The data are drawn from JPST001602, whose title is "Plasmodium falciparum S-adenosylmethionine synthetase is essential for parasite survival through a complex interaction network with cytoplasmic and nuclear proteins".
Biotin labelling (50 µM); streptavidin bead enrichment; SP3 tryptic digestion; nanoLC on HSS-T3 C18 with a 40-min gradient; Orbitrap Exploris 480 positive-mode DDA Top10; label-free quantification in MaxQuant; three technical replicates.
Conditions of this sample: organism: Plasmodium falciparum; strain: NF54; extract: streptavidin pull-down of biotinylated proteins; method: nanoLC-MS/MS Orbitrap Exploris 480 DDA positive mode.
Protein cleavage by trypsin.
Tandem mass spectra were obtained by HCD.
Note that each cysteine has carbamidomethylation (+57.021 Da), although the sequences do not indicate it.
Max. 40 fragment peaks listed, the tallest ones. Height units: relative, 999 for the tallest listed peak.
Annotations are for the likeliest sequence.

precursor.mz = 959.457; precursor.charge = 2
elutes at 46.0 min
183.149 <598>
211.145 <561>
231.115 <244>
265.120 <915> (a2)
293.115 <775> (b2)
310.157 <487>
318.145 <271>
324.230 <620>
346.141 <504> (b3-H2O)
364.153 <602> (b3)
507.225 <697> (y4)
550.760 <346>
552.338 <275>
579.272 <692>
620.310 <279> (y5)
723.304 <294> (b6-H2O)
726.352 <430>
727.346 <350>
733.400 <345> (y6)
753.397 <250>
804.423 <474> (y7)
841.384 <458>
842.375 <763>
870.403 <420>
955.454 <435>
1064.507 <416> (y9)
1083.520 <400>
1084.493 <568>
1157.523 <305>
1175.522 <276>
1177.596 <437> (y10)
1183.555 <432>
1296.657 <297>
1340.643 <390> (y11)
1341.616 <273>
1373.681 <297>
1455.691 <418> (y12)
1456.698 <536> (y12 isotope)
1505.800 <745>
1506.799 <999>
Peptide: EYAVDYLEMALINMDK
Chance of being right: 0.99
PTMs: none; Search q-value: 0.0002